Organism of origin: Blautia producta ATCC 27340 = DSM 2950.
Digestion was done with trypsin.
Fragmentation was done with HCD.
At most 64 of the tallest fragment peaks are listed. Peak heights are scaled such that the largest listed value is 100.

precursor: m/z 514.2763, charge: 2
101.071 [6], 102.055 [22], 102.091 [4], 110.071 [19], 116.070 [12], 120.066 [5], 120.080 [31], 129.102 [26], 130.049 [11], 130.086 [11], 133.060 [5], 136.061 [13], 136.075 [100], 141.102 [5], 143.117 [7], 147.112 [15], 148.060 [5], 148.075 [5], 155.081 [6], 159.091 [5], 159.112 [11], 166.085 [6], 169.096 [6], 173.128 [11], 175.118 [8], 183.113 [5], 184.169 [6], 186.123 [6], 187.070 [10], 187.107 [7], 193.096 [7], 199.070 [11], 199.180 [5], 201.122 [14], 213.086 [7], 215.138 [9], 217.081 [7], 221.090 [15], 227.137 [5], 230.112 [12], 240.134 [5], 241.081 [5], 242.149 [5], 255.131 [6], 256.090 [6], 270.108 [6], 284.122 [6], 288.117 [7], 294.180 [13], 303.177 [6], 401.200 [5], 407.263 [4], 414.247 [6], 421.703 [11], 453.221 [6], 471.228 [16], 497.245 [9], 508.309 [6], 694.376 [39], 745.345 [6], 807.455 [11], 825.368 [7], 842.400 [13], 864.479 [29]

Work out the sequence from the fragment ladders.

Neutral mass 1026.538 Da (precursor m/z 514.2763, 2+).

Beginning at water plus a proton (19.018), read the y ions from the C-terminus:
y1 147.112: +128.094 = K
y2 294.180: +147.068 = F
y3 407.263: +113.083 = L/I
y4 508.309: +101.046 = T
y? 694.376: +186.067 = a gap consistent with W, or A + D, or E + G
y? 807.455: +113.079 = L/I
y? 864.479: +57.024 = G
The whole peptide (MH+) lies 163.07 above the last y ion, matching Y

Sequence with mass gaps: YGL[gap 186.067]TLFK. Leu and Ile weigh the same, so both are written L.

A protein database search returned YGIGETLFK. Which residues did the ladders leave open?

GE accounts for the 186.067 gap (calc. 186.064).
The peptide's calculated mass is 1026.539 Da.

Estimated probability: 0.99
Matched peaks: [(102.055, "E immonium"), (120.080, "F immonium"), (129.102, "y1-H2O"), (130.086, "y1-NH3"), (136.075, "Y immonium"), (147.112, "y1"), (193.096, "a2"), (221.090, "b2"), (270.108, "internal-GET-H2O"), (288.117, "internal-GET"), (294.180, "y2"), (401.200, "internal-IGET"), (407.263, "y3"), (508.309, "y4"), (694.376, "y6"), (807.455, "y7"), (864.479, "y8")]